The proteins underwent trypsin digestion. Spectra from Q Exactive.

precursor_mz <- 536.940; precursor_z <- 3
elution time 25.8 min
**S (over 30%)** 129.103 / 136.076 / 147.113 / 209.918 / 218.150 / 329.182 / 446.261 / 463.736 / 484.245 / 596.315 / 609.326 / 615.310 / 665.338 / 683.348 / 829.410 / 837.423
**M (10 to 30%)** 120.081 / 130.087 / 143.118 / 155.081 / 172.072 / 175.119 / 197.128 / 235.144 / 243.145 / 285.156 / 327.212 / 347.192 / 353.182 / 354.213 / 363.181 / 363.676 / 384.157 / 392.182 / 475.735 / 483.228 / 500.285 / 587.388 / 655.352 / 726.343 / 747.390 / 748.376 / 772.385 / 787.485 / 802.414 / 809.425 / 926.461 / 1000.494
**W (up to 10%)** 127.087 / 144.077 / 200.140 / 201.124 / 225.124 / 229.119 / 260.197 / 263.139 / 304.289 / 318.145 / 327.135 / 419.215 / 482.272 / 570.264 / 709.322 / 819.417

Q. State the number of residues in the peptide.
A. The peptide has 15 residues.

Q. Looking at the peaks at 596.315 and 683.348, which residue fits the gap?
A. A residue mass of 87.032, that of serine (S), matches the observed gap of 87.033.

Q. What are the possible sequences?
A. LGRPGDSPGYYVEAK [very strong, 99%]

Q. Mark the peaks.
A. 127.087 PG-CO internal, 129.103 y1-H2O, 130.087 y1-NH3, 136.076 imm. Y, 143.118 a2, 147.113 y1, 155.081 PG internal, 200.140 y2-H2O, 201.124 y2-NH3, 218.150 y2, 229.119 VE internal, 235.144 YV-CO internal, 263.139 YV internal, 318.145 PGY internal, 327.135 YY internal, 327.212 b3, 329.182 y3-H2O, 347.192 y3, 384.157 GYY internal, 392.182 YVE internal, 419.215 b9²⁺, 446.261 y4, 463.736 y8²⁺, 483.228 GYYV internal, 596.315 b6, 609.326 y5, 655.352 a7, 665.338 b7-H2O, 683.348 b7, 709.322 PGYYVE internal, 772.385 y6, 809.425 a9, 819.417 b9-H2O, 829.410 y7, 837.423 b9, 926.461 y8, 1000.494 b10

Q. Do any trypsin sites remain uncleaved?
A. None present.

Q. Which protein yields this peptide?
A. Transmembrane protein (TGGT1_200360, A0A125YRJ9), residues 66 to 80.

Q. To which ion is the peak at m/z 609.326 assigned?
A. Ion y5 is the peak at m/z 609.326: the last 5 residues (YVEAK), charge 1+.

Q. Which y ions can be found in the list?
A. y1, y2, y3, y4, y5, y6, y7 and y8.